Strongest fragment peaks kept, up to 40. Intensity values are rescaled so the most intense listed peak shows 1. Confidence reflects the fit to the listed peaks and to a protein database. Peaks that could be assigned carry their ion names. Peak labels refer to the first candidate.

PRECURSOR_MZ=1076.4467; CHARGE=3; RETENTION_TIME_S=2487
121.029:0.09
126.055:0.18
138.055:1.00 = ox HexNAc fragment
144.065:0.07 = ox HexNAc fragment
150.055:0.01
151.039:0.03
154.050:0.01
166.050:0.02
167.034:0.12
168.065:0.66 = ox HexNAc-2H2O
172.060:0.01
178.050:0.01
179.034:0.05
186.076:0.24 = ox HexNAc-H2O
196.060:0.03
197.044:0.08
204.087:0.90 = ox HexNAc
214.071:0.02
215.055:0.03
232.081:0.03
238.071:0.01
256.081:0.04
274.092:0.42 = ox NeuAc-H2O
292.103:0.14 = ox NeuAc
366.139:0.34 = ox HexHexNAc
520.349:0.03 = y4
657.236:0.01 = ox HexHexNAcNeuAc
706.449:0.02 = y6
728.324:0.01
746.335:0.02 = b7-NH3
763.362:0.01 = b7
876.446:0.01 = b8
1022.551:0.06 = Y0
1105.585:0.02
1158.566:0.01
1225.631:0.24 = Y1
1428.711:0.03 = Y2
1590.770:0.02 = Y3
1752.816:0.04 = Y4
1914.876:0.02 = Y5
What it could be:
1. SN(+2204.77)DSVFLIK - 0.90
Elemental formula: C130H211N17O76; Calculated monoisotopic mass: 3226.3169 Da; Precursor error: +0.4 ppm; Intensity explained: 84%; Backbone bonds with an ion: 4 of 8; Source protein: Hemopexin (HPX, F6X1I8); Protein positions: 106-114; Residues the ladder does not order: S1-D3, S4-V5, F6-L7

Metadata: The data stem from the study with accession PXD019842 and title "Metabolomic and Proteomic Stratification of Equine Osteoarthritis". The sample material stems from Equus caballus. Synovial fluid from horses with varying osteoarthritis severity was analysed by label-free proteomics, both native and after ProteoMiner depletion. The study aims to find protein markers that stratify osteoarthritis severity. Proteolysis: trypsin. The instrument was Q Exactive.